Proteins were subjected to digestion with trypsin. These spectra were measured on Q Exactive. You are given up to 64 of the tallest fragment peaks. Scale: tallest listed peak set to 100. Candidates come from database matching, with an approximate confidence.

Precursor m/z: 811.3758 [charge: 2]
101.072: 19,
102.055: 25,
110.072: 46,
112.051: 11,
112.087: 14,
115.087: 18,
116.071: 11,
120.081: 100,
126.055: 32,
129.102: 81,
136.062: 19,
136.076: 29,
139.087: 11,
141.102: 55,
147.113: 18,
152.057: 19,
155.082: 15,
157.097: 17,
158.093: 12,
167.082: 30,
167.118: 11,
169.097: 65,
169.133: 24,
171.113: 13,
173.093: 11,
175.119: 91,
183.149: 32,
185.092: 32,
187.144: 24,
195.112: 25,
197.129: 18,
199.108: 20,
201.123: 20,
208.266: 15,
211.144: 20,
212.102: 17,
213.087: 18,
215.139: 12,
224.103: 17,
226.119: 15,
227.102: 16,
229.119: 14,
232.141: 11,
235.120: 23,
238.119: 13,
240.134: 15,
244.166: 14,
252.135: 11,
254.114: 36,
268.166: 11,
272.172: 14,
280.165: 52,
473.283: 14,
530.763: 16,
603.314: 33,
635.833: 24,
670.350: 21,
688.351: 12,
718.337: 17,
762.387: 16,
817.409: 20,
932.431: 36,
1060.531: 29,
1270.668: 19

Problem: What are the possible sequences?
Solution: SPS[Phospho]PLKDVDAELDR
Probability: 95%

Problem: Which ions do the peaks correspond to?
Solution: 175.119 y1, 254.114 b3-H3PO4, 932.431 y8, 603.314 y5, 185.092 b2, 167.082 b2-H2O, 1060.531 y9, 102.055 immonium E, 635.833 y11^2, 670.350 y12-H3PO4^2, 817.409 y7, 1270.668 y11, 157.097 a2, 718.337 y6, 530.763 y9^2, 762.387 precursor-H3PO4^2, 112.087 immonium R-NH3, 158.093 y1-NH3

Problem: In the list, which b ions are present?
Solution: b2.

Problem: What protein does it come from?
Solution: non-specific serine/threonine protein kinase (stk-38, Q7SBC1), residues 784 to 797.

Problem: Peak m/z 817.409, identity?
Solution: Ion: y7. m/z: 817.409. Corresponds to the last 7 residues (VDAELDR), charge 1+.

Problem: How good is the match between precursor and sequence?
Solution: Calculated m/z: 811.3771; error: -1.6 ppm.